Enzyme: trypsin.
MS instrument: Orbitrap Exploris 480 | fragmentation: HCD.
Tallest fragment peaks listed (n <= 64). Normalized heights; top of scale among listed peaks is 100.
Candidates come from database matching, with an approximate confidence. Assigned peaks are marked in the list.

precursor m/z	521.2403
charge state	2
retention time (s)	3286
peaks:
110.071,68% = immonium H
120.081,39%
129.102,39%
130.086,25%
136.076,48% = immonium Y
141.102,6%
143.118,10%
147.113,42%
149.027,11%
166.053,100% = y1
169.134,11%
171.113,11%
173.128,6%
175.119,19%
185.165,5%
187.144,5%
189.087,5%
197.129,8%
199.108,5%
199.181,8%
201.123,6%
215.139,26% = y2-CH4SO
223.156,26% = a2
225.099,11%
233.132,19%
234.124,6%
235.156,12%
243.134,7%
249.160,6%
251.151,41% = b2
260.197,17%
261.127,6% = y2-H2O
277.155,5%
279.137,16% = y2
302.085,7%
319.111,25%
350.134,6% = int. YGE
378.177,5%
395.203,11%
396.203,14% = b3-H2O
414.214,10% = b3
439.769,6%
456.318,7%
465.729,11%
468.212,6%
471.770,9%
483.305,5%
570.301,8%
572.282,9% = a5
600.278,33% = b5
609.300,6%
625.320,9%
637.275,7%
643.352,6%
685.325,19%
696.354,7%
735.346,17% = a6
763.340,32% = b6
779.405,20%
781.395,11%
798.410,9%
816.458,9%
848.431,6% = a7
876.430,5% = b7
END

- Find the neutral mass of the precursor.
  1040.466 Da; that is (m/z − 1.00728) times 2.

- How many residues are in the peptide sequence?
  A total of 8 residues.

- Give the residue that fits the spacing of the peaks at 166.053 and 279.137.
  The separation is 113.084, consistent with leucine or isoleucine (L/I) at residue mass 113.084.

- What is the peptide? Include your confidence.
  HLYGEYLM(+15.99) [98%]